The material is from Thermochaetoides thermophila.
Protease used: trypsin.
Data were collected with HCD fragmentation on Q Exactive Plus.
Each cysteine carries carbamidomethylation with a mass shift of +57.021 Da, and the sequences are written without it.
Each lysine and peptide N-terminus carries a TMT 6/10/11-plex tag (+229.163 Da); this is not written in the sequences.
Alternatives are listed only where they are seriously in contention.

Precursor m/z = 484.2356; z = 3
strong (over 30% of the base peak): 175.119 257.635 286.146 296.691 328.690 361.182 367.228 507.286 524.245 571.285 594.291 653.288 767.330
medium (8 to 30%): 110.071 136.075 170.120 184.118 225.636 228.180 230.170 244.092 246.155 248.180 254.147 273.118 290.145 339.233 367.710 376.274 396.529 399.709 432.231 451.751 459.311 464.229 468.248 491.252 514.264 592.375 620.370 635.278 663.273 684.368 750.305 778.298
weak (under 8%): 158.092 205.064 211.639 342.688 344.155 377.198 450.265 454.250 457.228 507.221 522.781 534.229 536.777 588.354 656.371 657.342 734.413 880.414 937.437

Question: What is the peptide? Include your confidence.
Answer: HM(ox)GLNEYADR
Probability correct: 99%
Other contenders: none close

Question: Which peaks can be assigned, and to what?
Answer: 175.119 [y1], 290.145 [y2], 361.182 [y3], 524.245 [y4], 653.288 [y5], 767.330 [y6], 880.414 [y7], 937.437 [y8], 367.228 [b1], 184.118 [b1++], 514.264 [b2], 257.635 [b2++], 571.285 [b3], 286.146 [b3++], 684.368 [b4], 342.688 [b4++], 399.709 [b5++], 464.229 [b6++], 158.092 [y1-NH3], 273.118 [y2-NH3], 344.155 [y3-NH3], 507.221 [y4-NH3], 635.278 [y5-H2O], 750.305 [y6-NH3], 534.229 [y9-NH3++], 450.265 [b2-CH4SO], 507.286 [b3-CH4SO], 620.370 [b4-CH4SO], 734.413 [b5-CH4SO], 339.233 [a1], 656.371 [a4], 205.064 [internal M(ox)G], 244.092 [internal NE], 110.071 [imm H], 136.075 [imm Y], 230.170 [cleaved tag]

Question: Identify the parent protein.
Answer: Isocitrate dehydrogenase [NAD] subunit 2, mitochondrial (CTHT_0033640, G0S5U4, Chaetomium thermophilum), residues 337 to 346.